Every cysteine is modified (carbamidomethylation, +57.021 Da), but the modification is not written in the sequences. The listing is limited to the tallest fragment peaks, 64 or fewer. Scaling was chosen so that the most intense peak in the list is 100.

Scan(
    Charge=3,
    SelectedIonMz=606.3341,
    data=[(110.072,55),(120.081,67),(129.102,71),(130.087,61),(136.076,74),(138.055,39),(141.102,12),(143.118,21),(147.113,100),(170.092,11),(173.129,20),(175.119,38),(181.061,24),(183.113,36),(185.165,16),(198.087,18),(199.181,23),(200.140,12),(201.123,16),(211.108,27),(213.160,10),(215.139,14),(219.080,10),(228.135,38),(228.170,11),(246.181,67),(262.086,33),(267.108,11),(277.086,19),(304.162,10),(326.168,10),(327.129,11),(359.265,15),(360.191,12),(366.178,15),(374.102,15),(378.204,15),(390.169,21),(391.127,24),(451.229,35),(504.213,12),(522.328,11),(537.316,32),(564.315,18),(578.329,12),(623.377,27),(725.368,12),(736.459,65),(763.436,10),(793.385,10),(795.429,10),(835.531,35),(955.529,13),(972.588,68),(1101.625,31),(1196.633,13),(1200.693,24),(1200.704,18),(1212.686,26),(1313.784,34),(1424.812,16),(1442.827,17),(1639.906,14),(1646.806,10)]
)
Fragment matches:
110.07 → imm(H)
129.10 → y1-H2O
130.09 → y1-NH3
136.08 → imm(Y)
147.11 → y1
185.17 → internal LV-CO
200.14 → a2
211.11 → b2-NH3
213.16 → internal LV
215.14 → internal LT
228.14 → b2
228.17 → y2-H2O
246.18 → y2
262.09 → internal NM(+15.99)
267.11 → internal EH
277.09 → internal M(+15.99)E
359.27 → y3
360.19 → internal LTY-H2O
366.18 → internal VEH
378.20 → internal LTY
390.17 → internal M(+15.99)EL
391.13 → internal NM(+15.99)E
504.21 → b4
522.33 → y4
623.38 → y5
736.46 → y6
763.44 → y13-CH4SO++
795.43 → y13++
835.53 → y7
972.59 → y8
1101.63 → y9
1200.70 → y10
1313.78 → y11
1424.81 → y12-H2O
1442.83 → y12
1639.91 → y14-CH4SO
Top candidate: INM(+15.99)ELVEHVLTYIVK
ID confidence: 99%
Elemental formula: C83H137N19O24S; Calculated monoisotopic mass: 1815.9805 Da; Mass error: +0.0 ppm; Intensity explained: 65%; Bonds covered: 13 of 14; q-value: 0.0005; Observed mass: 1815.980 Da; Residues the ladder does not order: I1-N2

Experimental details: The study's record names Spodoptera frugiperda and Trichoplusia ni. The sample: strain: Sf21; material: cells; extract: tryptic peptides, high pH reversed-phase prefractionated; method: MaxQuant Andromeda peak list, HCD FTMS. Digestion: trypsin. Processing: isotope clusters collapsed and converted to charge 1; other peaks left as measured.